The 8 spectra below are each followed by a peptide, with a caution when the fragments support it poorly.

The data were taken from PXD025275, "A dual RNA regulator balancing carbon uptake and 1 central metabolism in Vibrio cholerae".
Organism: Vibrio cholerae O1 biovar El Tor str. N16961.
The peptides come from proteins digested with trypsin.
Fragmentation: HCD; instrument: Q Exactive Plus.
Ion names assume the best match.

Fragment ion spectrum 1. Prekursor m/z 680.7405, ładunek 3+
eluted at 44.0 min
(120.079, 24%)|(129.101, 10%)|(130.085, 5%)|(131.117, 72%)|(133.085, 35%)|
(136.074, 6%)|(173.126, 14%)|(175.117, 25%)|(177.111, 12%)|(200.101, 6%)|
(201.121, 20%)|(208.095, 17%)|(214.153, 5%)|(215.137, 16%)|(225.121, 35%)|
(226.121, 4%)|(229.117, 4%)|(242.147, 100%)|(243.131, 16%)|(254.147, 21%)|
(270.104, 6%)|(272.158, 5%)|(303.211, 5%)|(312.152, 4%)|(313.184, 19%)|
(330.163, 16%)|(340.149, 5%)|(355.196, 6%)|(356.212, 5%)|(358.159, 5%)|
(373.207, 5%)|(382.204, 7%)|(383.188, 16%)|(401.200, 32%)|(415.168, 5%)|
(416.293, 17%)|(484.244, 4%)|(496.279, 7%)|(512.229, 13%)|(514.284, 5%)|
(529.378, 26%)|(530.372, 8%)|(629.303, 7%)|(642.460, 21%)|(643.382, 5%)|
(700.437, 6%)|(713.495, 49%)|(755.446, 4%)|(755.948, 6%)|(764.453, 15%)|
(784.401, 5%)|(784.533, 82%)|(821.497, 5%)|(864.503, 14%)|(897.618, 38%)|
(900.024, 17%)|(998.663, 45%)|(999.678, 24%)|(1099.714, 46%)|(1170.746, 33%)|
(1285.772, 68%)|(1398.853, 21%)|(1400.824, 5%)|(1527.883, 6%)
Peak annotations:
mz,ion
175.117,y1+
303.211,y2+
416.293,y3+
529.378,y4+
642.460,y5+
713.495,y6+
784.533,y7+
897.618,y8+
998.663,y9+
1099.714,y10+
1170.746,y11+
1285.772,y12+
1398.853,y13+
1527.883,y14+
764.453,y14++
864.503,y16++
900.024,y17++
242.147,b2+
313.184,b3+
755.446,y14-H2O++
225.121,b2-NH3+
382.204,b4-H2O+
383.188,b4-NH3+
214.153,a2+
173.126,SL-CO internal
200.101,QA internal
201.121,SL internal
215.137,TL internal
229.117,ID internal
243.131,LE internal
254.147,ASL-H2O internal
272.158,ASL internal
312.152,SLE-H2O internal
330.163,SLE internal
340.149,EID-H2O internal
356.212,LEI internal
358.159,EID internal
401.200,ASLE internal
755.948,y14-H2O++ isotope
Assignment: LQASLEIDATTLAAILLKR
Conf.: 99%
Not ruled out: none
Chemical formula: C91H162N24O28 | Calculated mass: 2039.1990 Da | Intensity explained: 75% | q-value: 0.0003 | Order not fixed by the main ion series: L1-Q2, S4-L5

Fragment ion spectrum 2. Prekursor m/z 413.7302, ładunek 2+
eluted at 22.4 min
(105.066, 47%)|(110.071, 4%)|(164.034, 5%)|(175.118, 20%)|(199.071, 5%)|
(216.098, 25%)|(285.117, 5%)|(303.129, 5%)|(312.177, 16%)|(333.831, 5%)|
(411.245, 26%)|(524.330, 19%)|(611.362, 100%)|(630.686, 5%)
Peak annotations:
mz,ion
175.118,y1+
611.362,y5+
216.098,b2+
199.071,b2-NH3+
110.071,imm(H)
Assignment: SQLHVSR
Conf.: 80%
Not ruled out: none

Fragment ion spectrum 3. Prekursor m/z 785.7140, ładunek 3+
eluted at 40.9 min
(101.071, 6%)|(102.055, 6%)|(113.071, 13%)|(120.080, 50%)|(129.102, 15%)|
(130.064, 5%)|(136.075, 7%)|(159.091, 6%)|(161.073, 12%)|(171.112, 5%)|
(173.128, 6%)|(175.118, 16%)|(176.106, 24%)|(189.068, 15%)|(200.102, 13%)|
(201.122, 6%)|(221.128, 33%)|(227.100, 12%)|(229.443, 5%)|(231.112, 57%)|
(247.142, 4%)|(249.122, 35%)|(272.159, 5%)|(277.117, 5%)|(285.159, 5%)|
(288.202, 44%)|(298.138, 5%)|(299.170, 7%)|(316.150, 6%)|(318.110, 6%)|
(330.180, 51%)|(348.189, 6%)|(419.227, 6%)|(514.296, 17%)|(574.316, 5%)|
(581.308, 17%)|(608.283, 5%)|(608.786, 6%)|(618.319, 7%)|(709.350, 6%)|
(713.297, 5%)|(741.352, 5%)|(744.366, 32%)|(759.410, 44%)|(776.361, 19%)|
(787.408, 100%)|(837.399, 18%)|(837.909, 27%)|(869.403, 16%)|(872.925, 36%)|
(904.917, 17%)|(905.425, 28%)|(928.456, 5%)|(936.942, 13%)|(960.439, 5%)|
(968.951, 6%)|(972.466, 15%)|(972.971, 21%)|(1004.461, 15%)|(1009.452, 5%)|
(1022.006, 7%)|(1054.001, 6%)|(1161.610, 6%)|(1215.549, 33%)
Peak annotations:
mz,ion
175.118,y1+
288.202,y2+
514.296,y4+
1161.610,y9+
581.308,y9++
776.361,y13++
869.403,y14++
904.917,y15++
968.951,y16++
1004.461,y17++
1054.001,y18++
249.122,b2+
348.189,b3+
419.227,b4+
618.319,b6+
744.366,y13-CH4SO++
872.925,y15-CH4SO++
960.439,y16-NH3++
972.466,y17-CH4SO++
1022.006,y18-CH4SO++
231.112,b2-H2O+
330.180,b3-H2O+
221.128,a2+
171.112,VA internal
173.128,TV-CO internal
200.102,AQ internal
201.122,TV internal
227.100,PE internal
272.159,TVA internal
299.170,VAQ internal
101.071,imm(Q)
102.055,imm(E)
120.080,imm(F)
159.091,imm(W)
905.425,y15++ isotope
972.971,y17-CH4SO++ isotope
Assignment: FTVAQAWAM[Oxidation]GDSFWARPELR
Conf.: 99%
Not ruled out: none
Chemical formula: C108H155N29O29S | Calculated mass: 2354.1266 Da | Intensity explained: 61% | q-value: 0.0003 | Order not fixed by the main ion series: F1-T2, A8-D11, S12-R16, P17-E18

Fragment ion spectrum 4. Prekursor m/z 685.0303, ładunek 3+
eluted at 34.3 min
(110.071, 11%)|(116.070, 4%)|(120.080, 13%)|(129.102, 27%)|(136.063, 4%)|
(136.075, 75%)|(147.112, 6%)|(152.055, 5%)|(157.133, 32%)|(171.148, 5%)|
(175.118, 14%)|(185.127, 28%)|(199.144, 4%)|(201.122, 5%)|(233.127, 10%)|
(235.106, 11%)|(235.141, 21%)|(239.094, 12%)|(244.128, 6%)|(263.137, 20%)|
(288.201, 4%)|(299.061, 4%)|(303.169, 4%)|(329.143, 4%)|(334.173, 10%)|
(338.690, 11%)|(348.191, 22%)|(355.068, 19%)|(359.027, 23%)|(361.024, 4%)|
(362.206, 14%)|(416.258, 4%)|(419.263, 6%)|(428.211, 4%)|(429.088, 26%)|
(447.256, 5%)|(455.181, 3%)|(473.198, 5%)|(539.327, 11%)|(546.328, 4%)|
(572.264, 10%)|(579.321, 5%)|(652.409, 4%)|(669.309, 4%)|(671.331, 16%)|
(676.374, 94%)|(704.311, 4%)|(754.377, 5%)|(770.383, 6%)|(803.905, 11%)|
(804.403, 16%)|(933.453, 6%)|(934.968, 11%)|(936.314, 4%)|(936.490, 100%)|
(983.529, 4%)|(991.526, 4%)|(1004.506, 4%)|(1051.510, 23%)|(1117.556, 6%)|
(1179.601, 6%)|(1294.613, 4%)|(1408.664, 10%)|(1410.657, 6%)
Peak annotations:
mz,ion
175.118,y1+
288.201,y2+
416.258,y3+
579.321,y4+
676.374,y5+
338.690,y5++
936.490,y7+
1051.510,y8+
1179.601,y9+
1294.613,y10+
1408.664,y11+
754.377,y12++
803.905,y13++
934.968,y15++
185.127,b2+
348.191,b3+
447.256,b4+
546.328,b5+
157.133,a2+
419.263,a4+
171.148,VV-CO internal
199.144,VV internal
235.106,AY internal
235.141,YV-CO internal
244.128,DK internal
263.137,YV internal
329.143,VND internal
334.173,AYV internal
362.206,YVV internal
428.211,VVND internal
473.198,NDKD internal
136.075,imm(Y)
804.403,y13++ isotope
Assignment: IAYVVVNDKDPYPYQLR
Conf.: 99%
Not ruled out: none
Chemical formula: C96H145N23O27 | Calculated mass: 2052.0680 Da | Intensity explained: 69% | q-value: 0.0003 | Order not fixed by the main ion series: I1-A2, P11-Y12

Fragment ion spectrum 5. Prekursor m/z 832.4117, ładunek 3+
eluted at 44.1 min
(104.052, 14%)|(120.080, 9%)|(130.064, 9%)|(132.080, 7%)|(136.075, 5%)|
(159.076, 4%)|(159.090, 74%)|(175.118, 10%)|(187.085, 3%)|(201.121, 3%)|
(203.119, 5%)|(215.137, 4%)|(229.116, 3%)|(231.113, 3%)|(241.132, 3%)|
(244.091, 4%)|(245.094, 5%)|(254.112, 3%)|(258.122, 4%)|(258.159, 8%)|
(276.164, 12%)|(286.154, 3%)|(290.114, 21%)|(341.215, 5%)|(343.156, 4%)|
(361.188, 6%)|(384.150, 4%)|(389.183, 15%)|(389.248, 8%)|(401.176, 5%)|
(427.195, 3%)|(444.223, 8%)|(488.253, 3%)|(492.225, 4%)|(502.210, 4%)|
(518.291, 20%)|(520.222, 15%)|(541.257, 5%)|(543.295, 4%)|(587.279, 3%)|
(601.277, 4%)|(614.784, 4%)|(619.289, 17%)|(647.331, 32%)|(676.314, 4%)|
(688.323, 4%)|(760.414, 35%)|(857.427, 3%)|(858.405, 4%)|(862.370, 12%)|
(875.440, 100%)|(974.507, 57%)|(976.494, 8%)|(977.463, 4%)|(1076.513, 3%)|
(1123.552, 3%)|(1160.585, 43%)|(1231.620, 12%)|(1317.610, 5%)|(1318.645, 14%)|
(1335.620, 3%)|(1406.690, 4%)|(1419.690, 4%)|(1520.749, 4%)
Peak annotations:
mz,ion
175.118,y1+
276.164,y2+
389.248,y3+
518.291,y4+
647.331,y5+
760.414,y6+
875.440,y7+
974.507,y8+
1160.585,y9+
1231.620,y10+
1318.645,y11+
1419.690,y12+
1520.749,y13+
159.076,b2+
290.114,b3+
389.183,b4+
520.222,b5+
619.289,b6+
676.314,b7+
862.370,b9+
1076.513,b11+
1335.620,b14+
857.427,y7-H2O+
858.405,y7-NH3+
502.210,b5-H2O+
601.277,b6-H2O+
1317.610,b14-H2O+
361.188,a4+
492.225,a5+
201.121,DI-CO internal
203.119,MV-CO internal
215.137,IT internal
229.116,DI internal
231.113,MV internal
244.091,GGE internal
258.122,AW internal
258.159,WV-CO internal
286.154,WV internal
343.156,VGGE internal
401.176,WVD internal
444.223,SAWV internal
104.052,imm(M)
159.090,imm(W)
Assignment: TGMVMVGGEITTSAWVDIEEITR
Conf.: 99%
Not ruled out: none
Chemical formula: C107H175N27O37S2 | Calculated mass: 2494.2084 Da | Intensity explained: 86% | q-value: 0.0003 | Order not fixed by the main ion series: T1-G2, G8-E9

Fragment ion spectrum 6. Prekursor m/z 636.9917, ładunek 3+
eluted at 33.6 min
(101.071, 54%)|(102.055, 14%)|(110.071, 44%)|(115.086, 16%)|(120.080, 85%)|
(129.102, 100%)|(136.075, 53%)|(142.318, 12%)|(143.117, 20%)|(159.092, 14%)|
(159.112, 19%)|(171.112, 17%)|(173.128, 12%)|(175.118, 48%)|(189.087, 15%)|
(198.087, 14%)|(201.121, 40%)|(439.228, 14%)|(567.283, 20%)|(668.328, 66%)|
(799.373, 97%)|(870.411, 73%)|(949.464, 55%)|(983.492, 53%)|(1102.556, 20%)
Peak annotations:
mz,ion
175.118,y1+
439.228,y3+
567.283,y4+
668.328,y5+
799.373,y6+
870.411,y7+
983.492,y8+
115.086,a2+
101.071,imm(Q)
136.075,imm(Y)
Assignment: AAQNLNSVQIAMTQTYR
Conf.: 90%
Not ruled out: none
Chemical formula: C80H133N25O27S | Calculated mass: 1907.9523 Da | Intensity explained: 51% | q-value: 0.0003 | Order not fixed by the main ion series: A1-Q9, T15-Y16

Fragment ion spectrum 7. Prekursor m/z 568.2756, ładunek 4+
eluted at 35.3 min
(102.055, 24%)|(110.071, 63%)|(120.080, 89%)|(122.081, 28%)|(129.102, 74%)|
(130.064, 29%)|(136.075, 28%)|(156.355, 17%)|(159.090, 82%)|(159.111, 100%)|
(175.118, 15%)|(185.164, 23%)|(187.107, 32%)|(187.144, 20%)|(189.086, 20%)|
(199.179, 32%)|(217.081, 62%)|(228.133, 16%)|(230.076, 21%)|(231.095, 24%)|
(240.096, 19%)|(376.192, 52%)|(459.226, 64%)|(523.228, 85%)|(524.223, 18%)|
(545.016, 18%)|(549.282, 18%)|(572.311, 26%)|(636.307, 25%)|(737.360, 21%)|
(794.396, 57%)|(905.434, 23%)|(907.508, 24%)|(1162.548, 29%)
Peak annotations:
mz,ion
175.118,y1+
376.192,y3+
523.228,y4+
636.307,y5+
737.360,y6+
1162.548,b10+
459.226,y4-CH4SO+
572.311,y5-CH4SO+
240.096,b2-H2O+
102.055,a1+
110.071,imm(H)
120.080,imm(F)
159.090,imm(W)
Assignment: EQIHFHIDAAWGGATLM[Oxidation]SNR
Conf.: 90%
Not ruled out: none
Chemical formula: C99H148N30O30S | Calculated mass: 2269.0698 Da | Intensity explained: 46% | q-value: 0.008 | Order not fixed by the main ion series: E1-A10, W11-A14, S18-N19

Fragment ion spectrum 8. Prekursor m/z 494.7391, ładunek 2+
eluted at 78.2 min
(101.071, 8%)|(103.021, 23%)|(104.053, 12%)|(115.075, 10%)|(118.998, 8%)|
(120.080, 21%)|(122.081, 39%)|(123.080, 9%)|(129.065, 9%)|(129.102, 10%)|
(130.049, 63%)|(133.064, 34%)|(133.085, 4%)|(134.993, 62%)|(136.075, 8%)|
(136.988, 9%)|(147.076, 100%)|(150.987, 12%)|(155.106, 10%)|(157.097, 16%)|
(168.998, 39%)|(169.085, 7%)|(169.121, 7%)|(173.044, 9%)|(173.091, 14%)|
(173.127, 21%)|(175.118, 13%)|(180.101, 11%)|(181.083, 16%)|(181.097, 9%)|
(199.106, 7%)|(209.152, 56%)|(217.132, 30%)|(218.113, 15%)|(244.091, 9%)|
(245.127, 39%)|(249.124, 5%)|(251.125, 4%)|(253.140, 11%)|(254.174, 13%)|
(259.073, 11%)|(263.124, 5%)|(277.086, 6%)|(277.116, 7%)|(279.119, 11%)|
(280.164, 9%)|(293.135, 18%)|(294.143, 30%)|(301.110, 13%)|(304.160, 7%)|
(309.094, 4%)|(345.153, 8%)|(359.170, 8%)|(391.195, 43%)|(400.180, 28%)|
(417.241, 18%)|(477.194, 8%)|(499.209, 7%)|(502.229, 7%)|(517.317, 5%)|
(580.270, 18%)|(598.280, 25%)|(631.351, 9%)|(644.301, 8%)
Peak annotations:
mz,ion
147.076,y1+
294.143,y2+
391.195,y3+
157.097,b2+
400.180,b5+
598.280,b7+
129.065,y1-H2O+
130.049,y1-NH3+
277.116,y2-NH3+
580.270,b7-H2O+
129.102,a2+
244.091,AGD internal
301.110,GAGD internal
101.071,imm(Q)
120.080,imm(F)
Assignment: VGAGDPTPFQ
Conf.: 99%
Not ruled out: none
Chemical formula: C44H65N11O15 | Calculated mass: 987.4662 Da | Intensity explained: 36% | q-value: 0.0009 | Order not fixed by the main ion series: V1-G2, A3-D5, P6-T7